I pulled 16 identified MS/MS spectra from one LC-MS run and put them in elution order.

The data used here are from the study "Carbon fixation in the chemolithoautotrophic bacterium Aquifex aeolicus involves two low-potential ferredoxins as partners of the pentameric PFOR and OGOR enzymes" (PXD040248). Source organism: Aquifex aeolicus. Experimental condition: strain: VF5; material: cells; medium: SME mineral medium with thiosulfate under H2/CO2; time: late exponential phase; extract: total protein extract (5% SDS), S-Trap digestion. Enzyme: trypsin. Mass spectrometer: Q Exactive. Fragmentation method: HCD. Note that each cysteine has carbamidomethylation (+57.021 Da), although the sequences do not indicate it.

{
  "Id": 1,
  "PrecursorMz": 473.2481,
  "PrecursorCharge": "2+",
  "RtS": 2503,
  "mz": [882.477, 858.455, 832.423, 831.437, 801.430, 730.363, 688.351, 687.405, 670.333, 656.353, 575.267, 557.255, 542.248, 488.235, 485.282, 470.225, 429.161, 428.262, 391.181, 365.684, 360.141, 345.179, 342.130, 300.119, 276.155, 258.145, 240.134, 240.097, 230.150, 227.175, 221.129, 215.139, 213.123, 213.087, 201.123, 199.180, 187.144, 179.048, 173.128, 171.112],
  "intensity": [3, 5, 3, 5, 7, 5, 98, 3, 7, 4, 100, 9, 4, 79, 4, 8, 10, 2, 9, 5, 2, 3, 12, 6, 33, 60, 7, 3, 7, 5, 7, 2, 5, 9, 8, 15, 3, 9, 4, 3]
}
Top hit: SGIISPDEK (0.99)
Mods: none
Error: +0.2 ppm
Species: Aquifex aeolicus
Interpreted peaks: {"y5": 575.267, "y6": 688.351, "y4": 488.235, "b3": 258.145, "y2": 276.155, "int(II-CO)": 199.180, "int(PDE)": 342.130, "int(SPDE)": 429.161, "int(PD)": 213.087, "y3": 391.181, "y5-H2O": 557.255, "y4-H2O": 470.225, "int(IS)": 201.123, "y7": 801.430, "b3-H2O": 240.134, "a3": 230.150, "b7": 670.333, "int(SPD)": 300.119, "int(II)": 227.175, "y8": 858.455, "int(IS-CO)": 173.128, "int(GI)": 171.112}

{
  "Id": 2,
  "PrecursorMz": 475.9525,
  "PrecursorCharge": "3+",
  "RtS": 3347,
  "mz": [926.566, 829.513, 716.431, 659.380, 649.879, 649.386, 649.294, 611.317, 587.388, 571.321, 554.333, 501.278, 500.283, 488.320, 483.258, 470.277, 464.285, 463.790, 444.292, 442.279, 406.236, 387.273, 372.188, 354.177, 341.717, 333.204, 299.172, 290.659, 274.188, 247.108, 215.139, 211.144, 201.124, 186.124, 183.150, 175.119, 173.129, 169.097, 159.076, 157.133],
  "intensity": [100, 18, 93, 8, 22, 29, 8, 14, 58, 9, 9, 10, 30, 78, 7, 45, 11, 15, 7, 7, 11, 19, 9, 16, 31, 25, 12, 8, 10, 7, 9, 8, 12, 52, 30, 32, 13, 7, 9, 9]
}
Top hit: KGEGKPIEVTLVR (0.99)
Mods: none
Error: +0.4 ppm
Species: Aquifex aeolicus
Interpreted peaks: {"y8": 926.566, "y6": 716.431, "y4": 488.320, "y5": 587.388, "b2": 186.124, "precursor-NH3 3+": 470.277, "y1": 175.119, "b5": 500.283, "int(PI-CO)": 183.150, "y3": 387.273, "y7": 829.513, "b4-H2O": 354.177, "y8 2+": 463.790, "int(VT-CO)": 173.129, "int(VT)": 201.124, "b6 2+": 299.172, "y2": 274.188, "b4": 372.188, "int(TL)": 215.139, "b6-NH3 2+": 290.659, "int(PI)": 211.144, "b2-NH3": 169.097, "b5-NH3": 483.258}

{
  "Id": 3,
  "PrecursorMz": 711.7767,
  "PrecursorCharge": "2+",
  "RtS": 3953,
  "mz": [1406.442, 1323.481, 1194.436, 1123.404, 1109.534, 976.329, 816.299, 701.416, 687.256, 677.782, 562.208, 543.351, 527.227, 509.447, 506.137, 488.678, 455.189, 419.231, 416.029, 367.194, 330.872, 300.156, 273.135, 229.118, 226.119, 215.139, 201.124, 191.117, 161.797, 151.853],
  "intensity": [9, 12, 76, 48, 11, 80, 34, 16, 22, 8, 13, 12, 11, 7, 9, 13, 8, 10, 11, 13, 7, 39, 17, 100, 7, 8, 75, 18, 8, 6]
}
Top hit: VEAFCECCGYK (0.99)
Mods: only the fixed ones
Error: -1.8 ppm
Species: Aquifex aeolicus
Interpreted peaks: {"b2": 229.118, "y7": 976.329, "y9": 1194.436, "a2": 201.124, "y8": 1123.404, "b3": 300.156, "y6": 816.299, "y5": 687.256, "y3": 367.194, "y8 2+": 562.208, "y7 2+": 488.678, "y10": 1323.481, "y4": 527.227}

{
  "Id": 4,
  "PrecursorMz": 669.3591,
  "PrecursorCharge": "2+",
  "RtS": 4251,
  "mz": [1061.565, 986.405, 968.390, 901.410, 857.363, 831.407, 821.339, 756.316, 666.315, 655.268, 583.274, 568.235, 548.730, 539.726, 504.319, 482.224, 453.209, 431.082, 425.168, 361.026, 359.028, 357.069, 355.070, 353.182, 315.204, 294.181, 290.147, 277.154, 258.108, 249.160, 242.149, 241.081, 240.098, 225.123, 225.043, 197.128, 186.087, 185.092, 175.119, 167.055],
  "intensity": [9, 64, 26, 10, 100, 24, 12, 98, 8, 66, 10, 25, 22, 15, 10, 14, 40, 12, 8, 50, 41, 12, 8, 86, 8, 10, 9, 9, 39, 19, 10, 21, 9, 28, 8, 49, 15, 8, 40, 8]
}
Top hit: YLNEGKEPLFK (0.90)
Mods: none
Error: +0.7 ppm
Species: Aquifex aeolicus
Interpreted peaks: {"b6 2+": 353.182, "a2": 249.160, "y4": 504.319, "y2": 294.181, "y9": 1061.565, "b2": 277.154}

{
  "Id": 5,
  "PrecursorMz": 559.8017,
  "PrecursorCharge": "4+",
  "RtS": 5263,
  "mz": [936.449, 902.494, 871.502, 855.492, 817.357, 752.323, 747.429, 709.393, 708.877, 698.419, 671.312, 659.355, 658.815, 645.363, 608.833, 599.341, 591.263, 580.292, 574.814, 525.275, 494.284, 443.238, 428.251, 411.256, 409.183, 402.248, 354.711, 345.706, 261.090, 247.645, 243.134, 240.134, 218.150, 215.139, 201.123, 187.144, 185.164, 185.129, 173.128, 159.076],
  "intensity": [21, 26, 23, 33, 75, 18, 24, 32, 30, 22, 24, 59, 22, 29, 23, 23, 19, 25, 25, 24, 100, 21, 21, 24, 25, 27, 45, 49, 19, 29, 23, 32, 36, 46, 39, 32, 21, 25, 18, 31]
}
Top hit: RLSHITIVLEEKPEGKEEE (0.90)
Mods: none
Error: +1.3 ppm
Species: Aquifex aeolicus
Interpreted peaks: {"b4": 494.284, "y7": 817.357, "b6-H2O 2+": 345.706, "b6 2+": 354.711, "b4 2+": 247.645, "b7-H2O 2+": 402.248, "y7 2+": 409.183, "b7 2+": 411.256, "y11 2+": 658.815, "y5": 591.263}

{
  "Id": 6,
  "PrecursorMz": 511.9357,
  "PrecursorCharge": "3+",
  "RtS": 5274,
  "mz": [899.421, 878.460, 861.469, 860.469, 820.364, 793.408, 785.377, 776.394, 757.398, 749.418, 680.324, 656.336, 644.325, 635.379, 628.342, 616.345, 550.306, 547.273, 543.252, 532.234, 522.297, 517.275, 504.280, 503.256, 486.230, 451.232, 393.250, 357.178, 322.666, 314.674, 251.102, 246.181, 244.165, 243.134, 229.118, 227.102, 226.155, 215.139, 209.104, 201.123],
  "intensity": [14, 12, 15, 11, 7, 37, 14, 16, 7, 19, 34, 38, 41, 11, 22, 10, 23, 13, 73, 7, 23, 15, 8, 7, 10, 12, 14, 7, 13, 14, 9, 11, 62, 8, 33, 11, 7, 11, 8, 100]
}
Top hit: AREEGIENIEFVK (0.99)
Mods: none
Error: +1.2 ppm
Species: Aquifex aeolicus
Interpreted peaks: {"b5": 543.252, "b6": 656.336, "a6": 628.342, "y6": 749.418, "b8": 899.421, "b7": 785.377, "y3": 393.250, "y7": 878.460, "y2": 246.181, "y5": 635.379, "b4": 486.230, "y4-H2O": 504.280, "int(IEN)": 357.178}

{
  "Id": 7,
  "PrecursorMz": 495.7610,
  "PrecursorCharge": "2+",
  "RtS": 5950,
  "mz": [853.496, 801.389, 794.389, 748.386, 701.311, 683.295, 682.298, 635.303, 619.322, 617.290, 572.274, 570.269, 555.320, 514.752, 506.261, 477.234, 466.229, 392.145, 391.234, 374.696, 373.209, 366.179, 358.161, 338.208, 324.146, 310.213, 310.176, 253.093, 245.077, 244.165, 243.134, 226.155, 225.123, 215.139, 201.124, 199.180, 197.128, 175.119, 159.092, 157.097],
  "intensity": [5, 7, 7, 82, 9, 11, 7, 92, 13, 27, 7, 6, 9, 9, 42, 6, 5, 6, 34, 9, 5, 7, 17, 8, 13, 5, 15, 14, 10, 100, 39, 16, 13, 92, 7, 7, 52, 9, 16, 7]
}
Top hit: ELLEDFPK (0.99)
Mods: none
Error: +0.5 ppm
Species: Aquifex aeolicus
Interpreted peaks: {"y2": 244.165, "a2": 215.139, "y5": 635.303, "y6": 748.386, "y4": 506.261, "b2": 243.134, "y3": 391.234, "y5-H2O": 617.290, "int(LED)": 358.161, "y2-H2O": 226.155, "b2-H2O": 225.123, "int(ED)": 245.077, "y6 2+": 374.696, "b3-H2O": 338.208, "int(EDF)": 392.145}

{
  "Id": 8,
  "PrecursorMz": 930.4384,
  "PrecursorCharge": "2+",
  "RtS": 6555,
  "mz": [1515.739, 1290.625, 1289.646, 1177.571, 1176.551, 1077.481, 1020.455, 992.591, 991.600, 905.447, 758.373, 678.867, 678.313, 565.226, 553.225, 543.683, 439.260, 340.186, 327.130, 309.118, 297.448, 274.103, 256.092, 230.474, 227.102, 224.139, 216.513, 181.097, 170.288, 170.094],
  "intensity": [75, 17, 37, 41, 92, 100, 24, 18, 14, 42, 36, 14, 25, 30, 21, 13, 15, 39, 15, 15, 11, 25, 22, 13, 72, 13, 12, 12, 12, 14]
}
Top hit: EGSAPEIVGDGGILCEEK (0.99)
Mods: only the fixed ones
Error: +0.2 ppm
Species: Aquifex aeolicus
Interpreted peaks: {"y10": 1077.481, "y11": 1176.551, "y14": 1515.739, "int(PE)": 227.102, "y8": 905.447, "int(PEI)": 340.186, "y12": 1289.646, "y14 2+": 758.373, "y4": 565.226, "y5": 678.313, "b3": 274.103, "y9": 1020.455, "b3-H2O": 256.092, "b6-H2O": 553.225, "b4-H2O": 327.130}

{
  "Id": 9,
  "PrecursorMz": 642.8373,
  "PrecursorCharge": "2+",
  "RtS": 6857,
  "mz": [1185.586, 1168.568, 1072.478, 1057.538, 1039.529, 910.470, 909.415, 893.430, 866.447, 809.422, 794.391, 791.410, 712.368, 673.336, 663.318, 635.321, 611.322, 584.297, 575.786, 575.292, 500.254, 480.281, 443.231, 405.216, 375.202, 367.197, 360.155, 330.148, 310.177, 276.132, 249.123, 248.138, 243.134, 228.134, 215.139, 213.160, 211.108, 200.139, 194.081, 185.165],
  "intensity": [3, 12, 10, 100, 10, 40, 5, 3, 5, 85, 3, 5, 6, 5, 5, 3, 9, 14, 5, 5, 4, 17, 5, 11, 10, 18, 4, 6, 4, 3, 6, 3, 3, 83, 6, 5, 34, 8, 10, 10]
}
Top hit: VQFTPTMLGYK (0.99)
Mods: none
Error: +1.3 ppm
Species: Aquifex aeolicus
Interpreted peaks: {"y9": 1057.538, "y7": 809.422, "b2": 228.134, "y8": 910.470, "b2-NH3": 211.108, "y3": 367.197, "y4": 480.281, "y10-H2O 2+": 584.297, "y10-NH3": 1168.568, "y7 2+": 405.216, "y9-H2O": 1039.529, "b3": 375.202, "y5": 611.322, "a2": 200.139, "y6": 712.368, "int(FT)": 249.123, "int(PTM)": 330.148, "int(PTMLGY)": 663.318, "int(PTML)": 443.231, "y7-H2O": 791.410, "int(PTMLG)": 500.254, "y2": 310.177, "int(QF-CO)": 248.138, "int(QF)": 276.132, "y10": 1185.586}

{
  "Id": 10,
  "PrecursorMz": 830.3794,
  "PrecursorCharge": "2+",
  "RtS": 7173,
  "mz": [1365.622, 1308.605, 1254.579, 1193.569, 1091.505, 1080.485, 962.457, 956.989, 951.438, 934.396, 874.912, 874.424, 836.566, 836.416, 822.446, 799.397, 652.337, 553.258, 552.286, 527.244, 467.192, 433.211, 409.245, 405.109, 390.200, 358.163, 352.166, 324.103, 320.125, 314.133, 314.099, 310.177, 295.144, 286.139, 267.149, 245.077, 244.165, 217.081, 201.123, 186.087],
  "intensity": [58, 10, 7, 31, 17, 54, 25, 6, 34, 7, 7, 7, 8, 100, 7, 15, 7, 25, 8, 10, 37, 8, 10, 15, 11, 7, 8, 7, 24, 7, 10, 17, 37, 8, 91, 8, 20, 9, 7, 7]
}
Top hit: FFGDIEDPNSEVYK (0.99)
Mods: none
Error: -1.3 ppm
Species: Aquifex aeolicus
Interpreted peaks: {"y7": 836.416, "a2": 267.149, "y12": 1365.622, "y9": 1080.485, "b2": 295.144, "b4": 467.192, "y8": 951.438, "y10": 1193.569, "int(FGD)": 320.125, "y2": 310.177, "y3": 409.245, "y11": 1308.605, "int(PNSEV)": 527.244, "int(SE)": 217.081, "int(GDI)": 286.139, "int(ED)": 245.077, "b3": 352.166, "int(FGDI)": 433.211, "int(DIE)": 358.163}

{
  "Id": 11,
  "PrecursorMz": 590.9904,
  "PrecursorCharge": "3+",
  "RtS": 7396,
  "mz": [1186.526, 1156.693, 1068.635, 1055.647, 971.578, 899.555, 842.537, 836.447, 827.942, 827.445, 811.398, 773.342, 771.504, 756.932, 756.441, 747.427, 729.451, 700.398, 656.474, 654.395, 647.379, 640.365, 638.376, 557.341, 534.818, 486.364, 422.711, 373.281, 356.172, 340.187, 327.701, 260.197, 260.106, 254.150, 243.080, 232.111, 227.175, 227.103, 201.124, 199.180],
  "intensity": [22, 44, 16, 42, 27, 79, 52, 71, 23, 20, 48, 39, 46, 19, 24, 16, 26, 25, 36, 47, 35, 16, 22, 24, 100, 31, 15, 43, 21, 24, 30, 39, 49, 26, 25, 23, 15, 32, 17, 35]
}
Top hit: VCAFHTGVGADGLILIK (0.99)
Mods: only the fixed ones
Error: -0.3 ppm
Species: Aquifex aeolicus
Interpreted peaks: {"y9": 899.555, "y16 2+": 836.447, "y8": 842.537, "b2": 260.106, "y7": 771.504, "y12": 1156.693, "y3": 373.281, "y11": 1055.647, "y2": 260.197, "b7": 773.342, "y6": 656.474, "int(LI-CO)": 199.180, "y13 2+": 647.379, "y4": 486.364, "a2": 232.111, "y16-NH3 2+": 827.942, "y13-H2O 2+": 638.376, "int(AFH)": 356.172, "y16-H2O 2+": 827.445, "y15-H2O 2+": 747.427, "int(LI)": 227.175}

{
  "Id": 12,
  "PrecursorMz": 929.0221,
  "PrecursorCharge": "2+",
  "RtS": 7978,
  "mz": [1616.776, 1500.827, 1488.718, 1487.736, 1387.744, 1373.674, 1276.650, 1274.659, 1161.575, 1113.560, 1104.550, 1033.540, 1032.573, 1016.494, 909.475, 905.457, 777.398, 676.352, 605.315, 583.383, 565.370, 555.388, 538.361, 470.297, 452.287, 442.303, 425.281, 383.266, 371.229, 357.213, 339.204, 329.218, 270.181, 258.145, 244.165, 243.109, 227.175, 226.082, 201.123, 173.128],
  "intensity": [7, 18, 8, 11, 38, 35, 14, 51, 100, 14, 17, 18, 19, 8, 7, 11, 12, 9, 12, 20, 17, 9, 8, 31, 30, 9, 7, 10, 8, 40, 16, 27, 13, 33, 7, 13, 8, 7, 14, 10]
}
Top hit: SLGVILIGAQQTASEIEK (0.99)
Mods: none
Error: +2.2 ppm
Species: Aquifex aeolicus
Interpreted peaks: {"y11": 1161.575, "y12": 1274.659, "b4": 357.213, "y13": 1387.744, "b3": 258.145, "b5": 470.297, "b5-H2O": 452.287, "a4": 329.218, "b6": 583.383, "y14": 1500.827, "b6-H2O": 565.370, "y10": 1104.550, "b4-H2O": 339.204, "b2": 201.123, "int(LGV)": 270.181, "y7": 777.398, "y5": 605.315, "y8": 905.457, "a2": 173.128, "int(LGVI)": 383.266, "a5": 442.303, "y6": 676.352, "a6": 555.388, "int(IL)": 227.175, "y3-H2O": 371.229, "y9-NH3": 1016.494}

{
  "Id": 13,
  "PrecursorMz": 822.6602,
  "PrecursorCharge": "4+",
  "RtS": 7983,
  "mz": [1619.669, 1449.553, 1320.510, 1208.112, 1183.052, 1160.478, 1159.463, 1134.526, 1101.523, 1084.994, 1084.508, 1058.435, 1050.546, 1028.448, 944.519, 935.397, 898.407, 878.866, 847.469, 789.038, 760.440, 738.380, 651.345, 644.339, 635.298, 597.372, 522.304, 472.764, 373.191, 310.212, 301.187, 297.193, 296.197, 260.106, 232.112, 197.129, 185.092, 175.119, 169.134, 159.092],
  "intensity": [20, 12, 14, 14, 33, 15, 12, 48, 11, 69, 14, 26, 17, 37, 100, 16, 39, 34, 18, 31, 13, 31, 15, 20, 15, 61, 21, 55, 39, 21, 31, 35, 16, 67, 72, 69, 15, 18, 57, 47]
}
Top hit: CVIVDTWWQTETGAHMITTIPSYPAKPGK (0.90)
Mods: only the fixed ones
Error: -1.2 ppm
Species: Aquifex aeolicus
Interpreted peaks: {"y9": 944.519, "a2": 232.112, "b2": 260.106, "y6": 597.372, "y9 2+": 472.764, "immonium W": 159.092, "b3": 373.191, "int(PAK)": 297.193, "y3": 301.187, "int(PSYPAK)": 644.339, "y8": 847.469, "y20 2+": 1050.546, "int(PS)": 185.092, "y7": 760.440}
Probable second peptide in the scan: VPVLWIHGLECTCCSESFIR [z=3] - y1 175.119, b2 197.129, b3 296.197, y4 522.304, y5 651.345, y6 738.380, y7 898.407, y8 1058.435

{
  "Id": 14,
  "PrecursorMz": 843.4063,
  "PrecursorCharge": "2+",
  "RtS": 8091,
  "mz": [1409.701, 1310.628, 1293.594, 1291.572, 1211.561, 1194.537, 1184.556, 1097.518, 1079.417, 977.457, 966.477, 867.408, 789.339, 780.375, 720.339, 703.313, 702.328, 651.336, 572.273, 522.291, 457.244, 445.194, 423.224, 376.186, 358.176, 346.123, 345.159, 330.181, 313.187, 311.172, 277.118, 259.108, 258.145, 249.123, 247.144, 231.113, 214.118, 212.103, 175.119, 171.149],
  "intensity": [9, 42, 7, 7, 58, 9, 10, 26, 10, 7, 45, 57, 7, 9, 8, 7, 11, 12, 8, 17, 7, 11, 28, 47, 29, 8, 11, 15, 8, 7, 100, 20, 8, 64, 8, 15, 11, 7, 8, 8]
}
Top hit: EFVVNMVSEEVFEK (0.99)
Mods: none
Error: -2.2 ppm
Species: Aquifex aeolicus
Interpreted peaks: {"b2": 277.118, "a2": 249.123, "y10": 1211.561, "y7": 867.408, "b3": 376.186, "y8": 966.477, "y11": 1310.628, "b3-H2O": 358.176, "y3": 423.224, "y9": 1097.518, "b2-H2O": 259.108, "y4": 522.291, "y5": 651.336, "int(VN)": 214.118, "int(VNM)": 345.159, "int(VSEE)": 445.194, "b6-H2O": 702.328, "y10-NH3": 1194.537, "y6": 780.375, "y12": 1409.701, "b5-NH3": 572.273, "int(SEE)": 346.123, "int(VVN)": 313.187, "int(FV)": 247.144, "b6": 720.339, "y2-H2O": 258.145, "b4-H2O": 457.244, "b6-NH3": 703.313, "y11-NH3": 1293.594}

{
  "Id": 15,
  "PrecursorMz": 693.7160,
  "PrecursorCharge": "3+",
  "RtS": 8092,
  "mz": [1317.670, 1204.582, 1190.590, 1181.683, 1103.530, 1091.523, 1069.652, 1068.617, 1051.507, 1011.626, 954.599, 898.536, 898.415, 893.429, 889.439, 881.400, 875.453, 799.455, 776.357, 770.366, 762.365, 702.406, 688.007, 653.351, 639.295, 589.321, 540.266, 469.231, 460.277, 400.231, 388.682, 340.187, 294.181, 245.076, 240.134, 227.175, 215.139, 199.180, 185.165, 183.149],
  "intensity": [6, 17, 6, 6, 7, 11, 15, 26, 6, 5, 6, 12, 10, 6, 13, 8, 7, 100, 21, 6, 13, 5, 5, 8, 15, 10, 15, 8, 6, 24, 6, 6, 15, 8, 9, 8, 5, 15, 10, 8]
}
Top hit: LIDENGQQIGIVPIEEALK (0.99)
Mods: none
Error: +0.1 ppm
Species: Aquifex aeolicus
Interpreted peaks: {"y7": 799.455, "y10": 1068.617, "y7 2+": 400.231, "int(PIEEA)": 540.266, "a2": 199.180, "y8": 898.536, "y5": 589.321, "b8": 898.415, "int(PIEE)": 469.231, "int(DE)": 245.076, "b8-NH3": 881.400, "int(PIEEAL)": 653.351, "b2": 227.175, "b7": 770.366, "int(PIE)": 340.187, "b10-NH3": 1051.507, "y4": 460.277, "y9": 1011.626, "y6": 702.406}

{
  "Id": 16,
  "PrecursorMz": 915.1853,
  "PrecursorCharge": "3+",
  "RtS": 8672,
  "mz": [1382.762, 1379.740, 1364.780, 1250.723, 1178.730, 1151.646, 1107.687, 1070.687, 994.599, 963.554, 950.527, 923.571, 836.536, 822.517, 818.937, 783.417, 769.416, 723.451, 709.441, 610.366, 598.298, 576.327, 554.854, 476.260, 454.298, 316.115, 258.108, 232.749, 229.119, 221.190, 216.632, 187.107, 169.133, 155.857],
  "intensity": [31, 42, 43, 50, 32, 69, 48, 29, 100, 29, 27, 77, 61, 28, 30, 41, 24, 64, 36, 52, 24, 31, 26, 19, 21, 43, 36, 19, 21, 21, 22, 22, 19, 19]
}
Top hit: SGRPLLVIAEDVEGEALATLVVNHIK (0.99)
Mods: none
Error: +2.2 ppm
Species: Aquifex aeolicus
Interpreted peaks: {"y9": 994.599, "y8": 923.571, "b11": 1151.646, "b7": 723.451, "b8": 836.536, "y5": 610.366, "b12": 1250.723, "y10": 1107.687, "int(AED)": 316.115, "y13": 1364.780, "b13": 1379.740, "b15 2+": 783.417, "int(GEA)": 258.108, "y6": 709.441, "y11": 1178.730, "b11 2+": 576.327, "b16 2+": 818.937, "y7": 822.517, "b9 2+": 454.298, "int(VE)": 229.119}